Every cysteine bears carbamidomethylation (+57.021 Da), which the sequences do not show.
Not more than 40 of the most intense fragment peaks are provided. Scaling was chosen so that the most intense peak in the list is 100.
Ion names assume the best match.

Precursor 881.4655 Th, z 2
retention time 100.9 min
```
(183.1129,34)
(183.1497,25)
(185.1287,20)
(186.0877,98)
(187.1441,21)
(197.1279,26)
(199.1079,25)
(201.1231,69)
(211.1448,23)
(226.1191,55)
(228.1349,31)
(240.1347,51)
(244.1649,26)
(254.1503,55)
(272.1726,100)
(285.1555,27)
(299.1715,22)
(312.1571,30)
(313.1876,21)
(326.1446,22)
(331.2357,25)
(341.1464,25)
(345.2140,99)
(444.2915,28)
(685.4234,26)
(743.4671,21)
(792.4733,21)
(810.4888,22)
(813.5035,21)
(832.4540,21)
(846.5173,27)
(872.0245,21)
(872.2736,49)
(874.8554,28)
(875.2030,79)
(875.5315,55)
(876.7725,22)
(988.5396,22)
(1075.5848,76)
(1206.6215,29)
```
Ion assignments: y3 +ALK 331.24 | y7 743.47 | y9 +NM 988.54 | y10 +S 1075.58 | y11 +M 1206.62 | b3 +GGA 186.09 | b4 +V 285.16
ID: GGAVGTLMSNMGLELALK, probability 90%
Modifications: none; Chemical formula: C75H132N20O24S2; Calculated monoisotopic mass: 1760.9165 Da; Precursor mass error: -0.0 ppm; Intensity explained: 20%; Neutral mass: 1760.916 Da; Order taken from the database: G1-A3, G5-L7, N10-M11, G12-L15, A16-K18

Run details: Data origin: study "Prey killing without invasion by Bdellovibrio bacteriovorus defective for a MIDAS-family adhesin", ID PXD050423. Conditions of this sample: organism: Escherichia coli prey with Bdellovibrio bacteriovorus predator; strain: B. bacteriovorus HD100 Δbd0875 on E. coli S17-1; material: empty bdelloplasts enriched by Percoll gradient; genotype: predator deletion of bd0875 (MIDAS adhesin). The proteins were cleaved with trypsin. Fragment spectra were generated by HCD and measured on Q Exactive.